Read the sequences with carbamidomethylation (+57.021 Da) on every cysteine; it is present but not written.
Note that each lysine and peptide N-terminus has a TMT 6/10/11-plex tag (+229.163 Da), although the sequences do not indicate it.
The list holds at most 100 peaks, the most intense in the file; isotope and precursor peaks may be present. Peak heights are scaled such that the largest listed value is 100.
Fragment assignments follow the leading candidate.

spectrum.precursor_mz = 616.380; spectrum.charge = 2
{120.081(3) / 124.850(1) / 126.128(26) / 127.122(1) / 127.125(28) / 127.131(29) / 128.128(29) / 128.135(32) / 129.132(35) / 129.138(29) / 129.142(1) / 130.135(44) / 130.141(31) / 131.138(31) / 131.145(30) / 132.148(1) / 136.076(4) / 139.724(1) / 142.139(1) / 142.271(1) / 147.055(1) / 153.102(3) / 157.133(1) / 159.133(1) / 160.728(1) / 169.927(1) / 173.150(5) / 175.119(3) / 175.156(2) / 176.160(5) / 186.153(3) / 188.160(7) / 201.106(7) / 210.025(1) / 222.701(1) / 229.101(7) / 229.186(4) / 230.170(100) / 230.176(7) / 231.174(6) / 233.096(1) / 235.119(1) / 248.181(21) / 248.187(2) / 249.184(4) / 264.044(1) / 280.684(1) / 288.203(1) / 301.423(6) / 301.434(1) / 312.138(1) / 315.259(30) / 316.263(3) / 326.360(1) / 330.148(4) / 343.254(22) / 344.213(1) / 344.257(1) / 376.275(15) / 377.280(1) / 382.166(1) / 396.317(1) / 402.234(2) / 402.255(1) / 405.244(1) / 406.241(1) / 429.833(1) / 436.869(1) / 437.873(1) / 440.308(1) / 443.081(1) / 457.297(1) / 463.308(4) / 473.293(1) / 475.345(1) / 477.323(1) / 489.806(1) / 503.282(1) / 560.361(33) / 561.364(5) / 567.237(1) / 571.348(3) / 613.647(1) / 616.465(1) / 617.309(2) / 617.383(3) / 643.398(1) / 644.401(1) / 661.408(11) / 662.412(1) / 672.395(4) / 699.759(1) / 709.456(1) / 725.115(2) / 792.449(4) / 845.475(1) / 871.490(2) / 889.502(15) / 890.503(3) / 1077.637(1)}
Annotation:
376.275  y1
463.308  y2
560.361  y3
661.408  y4
792.449  y5
889.502  y6
343.254  b1
440.308  b2
571.348  b3
672.395  b4
643.398  y4-H2O
871.490  y6-H2O
315.259  a1
644.401  a4
201.106  int(PM-CO)
229.101  int(PM)
233.096  int(MT)
312.138  int(PMT-H2O)
330.148  int(PMT)
230.170  tag ion
126.128  reporter ion
127.122  reporter ion
127.125  reporter ion
127.131  reporter ion
128.128  reporter ion
128.135  reporter ion
129.132  reporter ion
129.138  reporter ion
129.142  reporter ion
130.135  reporter ion
130.141  reporter ion
131.138  reporter ion
131.145  reporter ion
132.148  reporter ion isotope
231.174  tag ion isotope
316.263  a1 isotope
344.257  b1 isotope
377.280  y1 isotope
561.364  y3 isotope
662.412  y4 isotope
890.503  y6 isotope
Candidates, best first:
  LPMTPSK	very strong
Formula: C50[13C]8H100N10[15N]2O14S | Monoisotopic mass: 1230.7412 Da | Matched intensity: 84% | Cleavages seen: 6 of 6 | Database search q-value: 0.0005 | From protein: RNA polymerase II-associated protein 1 (Rpap1, Q80TE0) | Precursor neutral mass: 1230.745 Da

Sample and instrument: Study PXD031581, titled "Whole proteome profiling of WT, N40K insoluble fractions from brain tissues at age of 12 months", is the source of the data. Sampled organism(s): Mus musculus. Sample details: run type: fraction series; material: hippocampus; time: 12 months of age; extract: RIPA-insoluble fraction (8 M urea, 2% SDS); tmt mix: wild type and N40K transgenic; fraction: 29. The sample was digested using trypsin. Acquisition: HCD on Q Exactive HF.